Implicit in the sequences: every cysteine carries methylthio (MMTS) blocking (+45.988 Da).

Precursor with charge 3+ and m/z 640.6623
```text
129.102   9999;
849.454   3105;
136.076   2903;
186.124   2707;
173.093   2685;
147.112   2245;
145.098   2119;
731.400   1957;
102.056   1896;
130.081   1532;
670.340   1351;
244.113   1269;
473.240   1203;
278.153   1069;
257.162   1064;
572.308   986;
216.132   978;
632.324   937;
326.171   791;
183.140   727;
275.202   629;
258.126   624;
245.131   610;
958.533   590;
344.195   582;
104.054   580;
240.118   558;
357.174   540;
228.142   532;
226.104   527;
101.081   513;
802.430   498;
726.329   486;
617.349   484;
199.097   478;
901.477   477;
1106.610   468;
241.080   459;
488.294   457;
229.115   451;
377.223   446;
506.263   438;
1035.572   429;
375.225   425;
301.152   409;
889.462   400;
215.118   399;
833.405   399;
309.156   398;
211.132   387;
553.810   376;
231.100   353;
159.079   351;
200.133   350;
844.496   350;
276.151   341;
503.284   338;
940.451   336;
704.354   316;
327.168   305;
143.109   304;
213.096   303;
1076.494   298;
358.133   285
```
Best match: [Acetyl]-SSKPLDYENLNENVKK [90%]
Chemical formula: C83H134N22O30 | Calculated mass: 1918.9636 Da | Mass error: +0.8 ppm | Share of listed intensity explained: 42% | Bond coverage: 7 of 15 | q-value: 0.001 | Source protein: Aminotransferase class I/classII large domain-containing protein (KY290_000238, A0ABQ7WIR2) | Residues whose order the peaks leave open: S1-K3, P4-D6, N11-K15
Peak annotations: 129.102 is y1-H2O, 136.076 is Imm-Y, 173.093 is b3^2, 147.112 is y1, 731.400 is y6, 102.056 is a1, 670.340 is b6, 326.171 is PLD internal, 958.533 is y8, 833.405 is b7, 844.496 is y7, 327.168 is b3-H2O, 1076.494 is b9
Probably co-isolated: TAAGKPFVEVMK, 2+, precursor 639.35. Ions: 278.153 is y2, 301.152 is b4, 377.223 is y3, 506.263 is y4, 849.454 is y7, 901.477 is b9

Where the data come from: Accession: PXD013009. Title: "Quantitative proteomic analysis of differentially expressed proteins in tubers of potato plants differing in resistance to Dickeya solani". The sample analysed here came from Solanum tuberosum. The protease used was trypsin. MS instrument: Q Exactive.